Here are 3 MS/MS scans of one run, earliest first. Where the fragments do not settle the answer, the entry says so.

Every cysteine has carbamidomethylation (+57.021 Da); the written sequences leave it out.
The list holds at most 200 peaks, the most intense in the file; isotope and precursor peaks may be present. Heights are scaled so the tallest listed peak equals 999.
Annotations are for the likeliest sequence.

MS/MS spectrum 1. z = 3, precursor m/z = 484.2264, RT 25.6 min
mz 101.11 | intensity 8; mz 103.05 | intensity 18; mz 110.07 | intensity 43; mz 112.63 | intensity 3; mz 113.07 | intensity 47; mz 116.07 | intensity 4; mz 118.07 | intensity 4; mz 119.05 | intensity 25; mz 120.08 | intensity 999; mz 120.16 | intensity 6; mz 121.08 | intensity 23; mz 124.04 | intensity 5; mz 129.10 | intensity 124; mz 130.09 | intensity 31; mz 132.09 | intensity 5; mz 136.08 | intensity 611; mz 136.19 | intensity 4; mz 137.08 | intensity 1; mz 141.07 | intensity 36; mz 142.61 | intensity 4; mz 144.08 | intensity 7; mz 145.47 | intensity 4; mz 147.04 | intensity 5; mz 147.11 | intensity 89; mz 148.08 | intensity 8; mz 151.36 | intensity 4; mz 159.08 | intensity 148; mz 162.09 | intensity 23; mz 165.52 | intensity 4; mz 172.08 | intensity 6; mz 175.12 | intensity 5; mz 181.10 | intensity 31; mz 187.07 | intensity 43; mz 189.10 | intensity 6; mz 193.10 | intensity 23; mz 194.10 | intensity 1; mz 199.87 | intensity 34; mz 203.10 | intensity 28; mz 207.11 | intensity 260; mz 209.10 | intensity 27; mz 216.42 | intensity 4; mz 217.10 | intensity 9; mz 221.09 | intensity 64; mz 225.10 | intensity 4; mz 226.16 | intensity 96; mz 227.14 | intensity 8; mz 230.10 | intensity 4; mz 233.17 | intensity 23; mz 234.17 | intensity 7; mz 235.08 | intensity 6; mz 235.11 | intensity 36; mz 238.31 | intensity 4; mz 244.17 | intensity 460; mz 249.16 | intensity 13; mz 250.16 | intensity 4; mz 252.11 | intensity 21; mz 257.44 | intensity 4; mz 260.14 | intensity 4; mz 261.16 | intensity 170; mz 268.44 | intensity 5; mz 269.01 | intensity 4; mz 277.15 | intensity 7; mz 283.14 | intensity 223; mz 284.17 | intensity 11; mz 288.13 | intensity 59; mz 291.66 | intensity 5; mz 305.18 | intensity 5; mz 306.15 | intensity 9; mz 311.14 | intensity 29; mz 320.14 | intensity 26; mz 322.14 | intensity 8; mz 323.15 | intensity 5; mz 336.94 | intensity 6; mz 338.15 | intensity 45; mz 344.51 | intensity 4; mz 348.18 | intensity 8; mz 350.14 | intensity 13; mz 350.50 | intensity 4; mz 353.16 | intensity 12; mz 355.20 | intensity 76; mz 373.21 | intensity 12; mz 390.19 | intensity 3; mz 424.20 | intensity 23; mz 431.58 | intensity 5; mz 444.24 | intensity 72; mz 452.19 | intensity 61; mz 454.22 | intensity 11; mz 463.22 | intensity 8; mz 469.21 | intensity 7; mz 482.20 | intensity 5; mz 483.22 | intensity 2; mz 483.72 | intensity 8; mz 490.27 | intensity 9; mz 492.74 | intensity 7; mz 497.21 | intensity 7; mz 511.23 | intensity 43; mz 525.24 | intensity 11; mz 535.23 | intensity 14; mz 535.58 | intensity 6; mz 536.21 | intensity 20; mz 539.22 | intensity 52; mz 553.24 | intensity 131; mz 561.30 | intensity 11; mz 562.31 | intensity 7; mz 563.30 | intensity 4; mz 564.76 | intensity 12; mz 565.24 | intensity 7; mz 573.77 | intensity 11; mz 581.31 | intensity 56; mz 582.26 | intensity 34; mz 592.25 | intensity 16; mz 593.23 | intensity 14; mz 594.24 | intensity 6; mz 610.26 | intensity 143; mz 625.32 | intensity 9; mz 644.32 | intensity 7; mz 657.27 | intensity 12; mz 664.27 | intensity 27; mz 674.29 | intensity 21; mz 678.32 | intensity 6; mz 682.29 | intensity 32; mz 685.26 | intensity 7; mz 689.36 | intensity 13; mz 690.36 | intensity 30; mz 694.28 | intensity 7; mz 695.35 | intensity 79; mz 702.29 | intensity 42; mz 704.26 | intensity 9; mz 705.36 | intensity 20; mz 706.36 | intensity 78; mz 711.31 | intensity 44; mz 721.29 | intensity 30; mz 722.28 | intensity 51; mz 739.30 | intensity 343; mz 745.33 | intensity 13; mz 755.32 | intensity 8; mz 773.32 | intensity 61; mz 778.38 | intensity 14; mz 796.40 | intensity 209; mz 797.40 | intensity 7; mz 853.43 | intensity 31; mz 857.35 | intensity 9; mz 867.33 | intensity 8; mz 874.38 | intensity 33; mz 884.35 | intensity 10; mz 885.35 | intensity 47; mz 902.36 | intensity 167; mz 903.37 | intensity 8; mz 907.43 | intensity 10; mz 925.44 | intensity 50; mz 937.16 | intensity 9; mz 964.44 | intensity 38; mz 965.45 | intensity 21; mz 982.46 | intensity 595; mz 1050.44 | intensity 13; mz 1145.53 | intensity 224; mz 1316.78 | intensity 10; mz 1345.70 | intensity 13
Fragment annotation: 101.11 is imm. K | 110.07 is imm. H | 120.08 is imm. F | 121.08 is imm. F 13C | 129.10 is y1-H2O | 130.09 is y1-NH3 | 136.08 is imm. Y | 137.08 is imm. Y 13C | 141.07 is b2-H2O | 147.11 is y1 | 159.08 is b2 | 187.07 is int. GE | 193.10 is int. YG-CO | 194.10 is int. YG-CO 13C | 207.11 is int. SF-CO | 209.10 is int. HA | 217.10 is int. SF-H2O | 221.09 is int. YG | 226.16 is y2-H2O | 227.14 is y2-NH3 | 235.11 is int. SF | 244.17 is y2 | 252.11 is int. NH | 283.14 is int. FY-CO | 288.13 is b3-H2O | 306.15 is b3 | 311.14 is int. FY | 320.14 is int. HAE-H2O | 323.15 is int. NHA | 338.15 is int. HAE | 348.18 is y6²⁺ | 350.14 is int. YGE | 353.16 is int. TNH | 355.20 is y3-H2O | 373.21 is y3 | 390.19 is y7-NH3²⁺ | 424.20 is int. TNHA | 444.24 is y4 | 452.19 is int. NHAE | 454.22 is y8-H2O²⁺ | 463.22 is y8²⁺ | 469.21 is b4 | 482.20 is int. ETNH | 564.76 is y10-NH3²⁺ | 581.31 is y5 | 678.32 is y6-NH3 | 695.35 is y6 | 778.38 is y7-H2O | 796.40 is y7 | 797.40 is y7 13C | 907.43 is y8-H2O | 925.44 is y8 | 964.44 is y9-H2O | 965.45 is y9-H2O 13C | 982.46 is y9 | 1145.53 is y10
Candidate sequences: {"ASFYGETNHAEPK": 0.99}
Monoisotopic mass: 1449.6525 Da
Error: +3.4 ppm
Bonds covered: 11 of 12
Neutral mass: 1449.657 Da
Stretches of unproven order: A1-S2

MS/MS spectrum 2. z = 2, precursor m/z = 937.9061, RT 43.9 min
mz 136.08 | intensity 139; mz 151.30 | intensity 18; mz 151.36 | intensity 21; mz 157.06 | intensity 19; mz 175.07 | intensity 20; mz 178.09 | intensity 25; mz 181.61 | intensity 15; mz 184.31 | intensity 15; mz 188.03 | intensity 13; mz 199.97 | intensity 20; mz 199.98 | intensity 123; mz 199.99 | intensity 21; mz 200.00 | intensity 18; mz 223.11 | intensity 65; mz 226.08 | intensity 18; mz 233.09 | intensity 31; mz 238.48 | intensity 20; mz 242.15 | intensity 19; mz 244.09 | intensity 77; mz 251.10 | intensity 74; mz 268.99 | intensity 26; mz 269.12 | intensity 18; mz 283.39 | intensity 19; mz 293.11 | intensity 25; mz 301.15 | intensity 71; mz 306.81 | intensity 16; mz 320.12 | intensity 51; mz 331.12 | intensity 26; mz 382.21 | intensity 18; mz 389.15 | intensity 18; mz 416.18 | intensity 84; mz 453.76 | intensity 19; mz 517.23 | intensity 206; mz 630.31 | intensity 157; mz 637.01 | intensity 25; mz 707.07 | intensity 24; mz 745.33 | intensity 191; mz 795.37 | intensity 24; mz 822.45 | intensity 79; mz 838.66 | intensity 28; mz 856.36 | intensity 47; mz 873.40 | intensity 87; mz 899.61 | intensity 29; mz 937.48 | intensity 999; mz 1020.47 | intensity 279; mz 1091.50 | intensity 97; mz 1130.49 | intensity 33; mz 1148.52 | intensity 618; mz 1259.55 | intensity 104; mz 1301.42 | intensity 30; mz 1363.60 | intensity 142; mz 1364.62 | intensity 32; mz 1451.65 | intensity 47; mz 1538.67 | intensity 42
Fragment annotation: 136.08 is imm. Y | 157.06 is int. SS-H2O | 175.07 is int. SS | 223.11 is a2 | 233.09 is b2-H2O | 244.09 is int. QD | 251.10 is b2 | 301.15 is y3 | 320.12 is b3-H2O | 416.18 is y4 | 517.23 is y5 | 630.31 is y6 | 745.33 is y7 | 873.40 is y8 | 1020.47 is y9 | 1091.50 is y10 | 1130.49 is b11 | 1148.52 is y11 | 1259.55 is y12-NH3
Candidate sequences: {"YSSSSSQGAFQDLTDN(-17.03)GK": 0.75}
Neutral mass: 1873.798 Da

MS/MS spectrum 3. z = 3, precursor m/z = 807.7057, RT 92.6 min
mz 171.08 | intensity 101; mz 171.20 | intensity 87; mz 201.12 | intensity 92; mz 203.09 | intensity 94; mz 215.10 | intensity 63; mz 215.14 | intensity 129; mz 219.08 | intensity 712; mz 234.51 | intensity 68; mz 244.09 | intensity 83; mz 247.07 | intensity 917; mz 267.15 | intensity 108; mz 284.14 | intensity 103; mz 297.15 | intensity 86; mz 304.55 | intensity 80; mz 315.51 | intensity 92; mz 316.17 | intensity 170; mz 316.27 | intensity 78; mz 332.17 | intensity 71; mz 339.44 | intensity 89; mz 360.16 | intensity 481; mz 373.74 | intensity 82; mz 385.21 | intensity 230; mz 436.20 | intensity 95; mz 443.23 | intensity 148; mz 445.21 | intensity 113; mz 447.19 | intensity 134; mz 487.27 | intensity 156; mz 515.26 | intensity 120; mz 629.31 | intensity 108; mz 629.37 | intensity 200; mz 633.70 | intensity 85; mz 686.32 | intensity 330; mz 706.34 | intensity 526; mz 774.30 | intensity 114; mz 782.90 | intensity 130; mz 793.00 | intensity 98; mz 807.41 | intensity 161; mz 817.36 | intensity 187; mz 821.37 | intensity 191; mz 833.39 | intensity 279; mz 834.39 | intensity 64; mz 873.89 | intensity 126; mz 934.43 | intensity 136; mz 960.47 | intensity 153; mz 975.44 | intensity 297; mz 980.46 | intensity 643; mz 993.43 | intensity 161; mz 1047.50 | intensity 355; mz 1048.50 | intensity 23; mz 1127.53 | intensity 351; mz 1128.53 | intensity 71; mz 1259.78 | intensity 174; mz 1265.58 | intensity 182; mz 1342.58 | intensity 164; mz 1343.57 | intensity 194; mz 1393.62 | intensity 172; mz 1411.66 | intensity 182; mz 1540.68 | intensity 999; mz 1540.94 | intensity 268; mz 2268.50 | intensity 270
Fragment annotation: 219.08 is a2 | 247.07 is b2 | 316.17 is int. IAM | 332.17 is a3 | 360.16 is b3 | 385.21 is int. LDGV | 436.20 is y4 | 706.34 is y7 | 817.36 is y15²⁺ | 821.37 is y8 | 873.89 is y16²⁺ | 934.43 is y9 | 1265.58 is b11 | 1342.58 is y13
Candidate sequences: {"DMLIAMLYQDAAELDGVNSSDK and a sodium ion in place of a proton (+21.982 Da), position not fixed by the fragments": 0.40}
Neutral mass: 2420.095 Da

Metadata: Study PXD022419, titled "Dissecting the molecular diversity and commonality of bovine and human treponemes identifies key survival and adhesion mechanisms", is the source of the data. Sample conditions: organism: Treponema phagedenis; material: cell pellet. enzyme=trypsin. For these measurements the instrument was Q Exactive.